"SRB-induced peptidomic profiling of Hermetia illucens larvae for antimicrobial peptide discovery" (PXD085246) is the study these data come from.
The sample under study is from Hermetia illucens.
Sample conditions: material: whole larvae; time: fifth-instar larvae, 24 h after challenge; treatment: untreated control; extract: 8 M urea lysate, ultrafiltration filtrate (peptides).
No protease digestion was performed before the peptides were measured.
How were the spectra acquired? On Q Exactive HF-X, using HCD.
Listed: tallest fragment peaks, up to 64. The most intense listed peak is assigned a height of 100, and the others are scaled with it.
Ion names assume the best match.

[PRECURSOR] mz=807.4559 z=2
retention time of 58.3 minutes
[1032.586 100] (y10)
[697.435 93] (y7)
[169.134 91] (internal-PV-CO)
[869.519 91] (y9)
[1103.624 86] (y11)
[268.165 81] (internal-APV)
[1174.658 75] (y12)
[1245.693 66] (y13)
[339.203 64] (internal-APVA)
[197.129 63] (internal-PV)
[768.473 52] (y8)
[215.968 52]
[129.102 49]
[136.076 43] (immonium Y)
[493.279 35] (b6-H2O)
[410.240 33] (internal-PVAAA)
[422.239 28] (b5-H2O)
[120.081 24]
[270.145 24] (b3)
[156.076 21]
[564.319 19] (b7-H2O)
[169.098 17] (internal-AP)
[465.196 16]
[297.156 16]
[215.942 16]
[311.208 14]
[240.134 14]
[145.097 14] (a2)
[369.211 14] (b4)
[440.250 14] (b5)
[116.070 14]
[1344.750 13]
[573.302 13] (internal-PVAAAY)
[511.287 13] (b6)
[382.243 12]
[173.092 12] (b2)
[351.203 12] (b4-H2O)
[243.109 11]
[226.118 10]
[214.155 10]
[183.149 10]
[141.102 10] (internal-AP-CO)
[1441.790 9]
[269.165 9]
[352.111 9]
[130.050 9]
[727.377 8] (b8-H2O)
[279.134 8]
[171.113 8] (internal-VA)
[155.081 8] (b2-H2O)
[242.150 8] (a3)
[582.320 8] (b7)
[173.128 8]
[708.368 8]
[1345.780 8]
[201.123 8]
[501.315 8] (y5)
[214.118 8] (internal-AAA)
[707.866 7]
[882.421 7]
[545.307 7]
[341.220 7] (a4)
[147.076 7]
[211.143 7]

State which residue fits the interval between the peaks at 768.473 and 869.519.
Measured gap 101.046 versus residue mass 101.048: a match to threonine (T).

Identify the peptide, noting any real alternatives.
TAPVAAAYTAPVAARLA - near certain

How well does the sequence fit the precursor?
That is an error of +2.2 ppm, since the calculated m/z is 807.4541.

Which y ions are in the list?
y5, y7, y8, y9, y10, y11, y12 and y13.